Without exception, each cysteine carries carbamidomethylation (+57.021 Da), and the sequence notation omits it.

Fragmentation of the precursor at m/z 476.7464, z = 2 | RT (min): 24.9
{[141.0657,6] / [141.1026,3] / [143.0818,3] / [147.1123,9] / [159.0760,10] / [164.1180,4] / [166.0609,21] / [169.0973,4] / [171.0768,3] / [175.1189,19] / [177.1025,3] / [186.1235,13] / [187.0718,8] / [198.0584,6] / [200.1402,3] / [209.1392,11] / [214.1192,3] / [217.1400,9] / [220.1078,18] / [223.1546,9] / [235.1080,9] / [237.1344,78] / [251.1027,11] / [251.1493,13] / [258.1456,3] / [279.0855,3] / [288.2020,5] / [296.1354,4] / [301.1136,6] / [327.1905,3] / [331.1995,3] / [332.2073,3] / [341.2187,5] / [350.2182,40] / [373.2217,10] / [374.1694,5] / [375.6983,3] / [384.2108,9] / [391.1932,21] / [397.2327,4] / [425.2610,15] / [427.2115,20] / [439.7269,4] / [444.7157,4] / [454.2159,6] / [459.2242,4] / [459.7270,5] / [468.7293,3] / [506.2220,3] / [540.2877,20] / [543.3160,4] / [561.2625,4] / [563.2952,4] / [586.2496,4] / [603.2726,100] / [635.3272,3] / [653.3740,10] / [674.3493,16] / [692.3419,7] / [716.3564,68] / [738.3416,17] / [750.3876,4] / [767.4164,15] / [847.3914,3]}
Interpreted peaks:
175.1189 → y1 +R
391.1932 → y3 +SE
506.2220 → y4 +D
603.2726 → y5 +P
716.3564 → y6 +L
427.2115 → y7²⁺ +H
237.1344 → b2 +VH
350.2182 → b3 +L
374.1694 → y3-NH3
586.2496 → y5-NH3
332.2073 → b3-H2O
209.1392 → a2
223.1546 → int(HL-CO)
251.1493 → int(HL)
Candidates:
  VHLPDSER (99%)
Modified residues: none
Share of listed intensity explained: 53%

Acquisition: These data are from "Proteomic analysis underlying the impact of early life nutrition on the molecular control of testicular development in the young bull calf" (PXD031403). Organism: Bos taurus. Sample details: material: testes parenchyma. The peptides come from proteins digested with trypsin. Mass spectrometer: Q Exactive. Fragmentation method: HCD.